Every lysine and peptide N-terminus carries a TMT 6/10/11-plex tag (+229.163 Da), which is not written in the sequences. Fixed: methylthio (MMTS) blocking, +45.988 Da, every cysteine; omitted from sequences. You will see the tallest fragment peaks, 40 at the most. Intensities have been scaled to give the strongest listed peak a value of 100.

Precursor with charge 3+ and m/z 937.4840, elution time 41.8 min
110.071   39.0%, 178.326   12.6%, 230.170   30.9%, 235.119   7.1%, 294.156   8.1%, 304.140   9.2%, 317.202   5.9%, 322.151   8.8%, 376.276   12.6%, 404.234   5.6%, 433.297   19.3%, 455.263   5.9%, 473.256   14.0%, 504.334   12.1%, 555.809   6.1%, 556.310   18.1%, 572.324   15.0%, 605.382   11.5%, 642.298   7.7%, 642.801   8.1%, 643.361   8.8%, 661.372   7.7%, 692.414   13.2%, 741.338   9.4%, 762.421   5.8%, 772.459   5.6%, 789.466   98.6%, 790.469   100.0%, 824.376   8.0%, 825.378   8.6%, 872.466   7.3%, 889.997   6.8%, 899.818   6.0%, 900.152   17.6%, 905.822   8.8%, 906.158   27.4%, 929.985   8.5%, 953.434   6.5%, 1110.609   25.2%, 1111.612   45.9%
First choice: SSS(ph)VATQQTTLSSIPSHPSTAGK, probability 90%
Precursor mass error: +1.3 ppm; Intensity explained: 68%; Backbone bonds with an ion: 10 of 22; Measured neutral mass: 2809.430 Da
Ions assigned: 110.071 is imm. H, 230.170 is whole tag, 235.119 is int HP, 304.140 is int PSH-H2O, 317.202 is b1+, 322.151 is int PSH, 376.276 is y1+, 404.234 is b2+, 433.297 is y2+, 473.256 is b3-H3PO4+, 504.334 is y3+, 555.809 is y9++, 572.324 is b4-H3PO4+, 605.382 is y4+, 643.361 is b5-H3PO4+, 692.414 is y5+, 741.338 is b5+, 789.466 is y6+, 790.469 is y6+ M+1, 824.376 is b6-H2O+, 872.466 is b7-H3PO4+, 1110.609 is y9+

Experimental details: The sample material stems from Mus musculus. Recorded for this sample: strain: C57BL/6J; material: quadriceps muscle; extract: TiO2 phosphopeptide enrichment (acetyl-lysine flow-through); sex: male; mixed groups: young, aged, aged + Corylin, pooled reference. Proteins were subjected to digestion with trypsin. Instrument used: Orbitrap Fusion Lumos.